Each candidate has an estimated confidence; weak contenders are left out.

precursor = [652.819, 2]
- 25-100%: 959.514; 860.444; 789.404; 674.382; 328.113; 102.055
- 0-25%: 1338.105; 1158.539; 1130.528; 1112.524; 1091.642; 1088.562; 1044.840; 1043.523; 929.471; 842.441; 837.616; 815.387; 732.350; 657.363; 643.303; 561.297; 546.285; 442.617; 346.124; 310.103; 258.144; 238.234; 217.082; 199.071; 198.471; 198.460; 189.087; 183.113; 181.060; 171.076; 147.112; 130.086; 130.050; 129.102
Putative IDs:
  ESEVADLREEK: 99%
PTMs: none; Molecular formula: C53H89N15O23; Share of listed intensity explained: 75%; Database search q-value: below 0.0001
Peak labels: {"y7": 860.444, "y5": 674.382, "y8": 959.514, "y6": 789.404, "b3-H2O": 328.113, "a1": 102.055, "b2-H2O": 199.071, "y1-H2O": 129.102, "b3": 346.124, "y1": 147.112, "b2": 217.082, "y9": 1088.562, "y1-NH3": 130.086, "b10": 1158.539, "a2": 189.087, "y7-H2O": 842.441, "a10": 1130.528, "y5-NH3": 657.363, "y2-H2O": 258.144, "y4": 561.297}

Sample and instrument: Organism(s): Schistosoma mansoni. Sample details: material: esophageal fragment of adult worm; time: adult, 45 days after mouse infection. Digest: trypsin. The mass spectrometer was Q Exactive HF.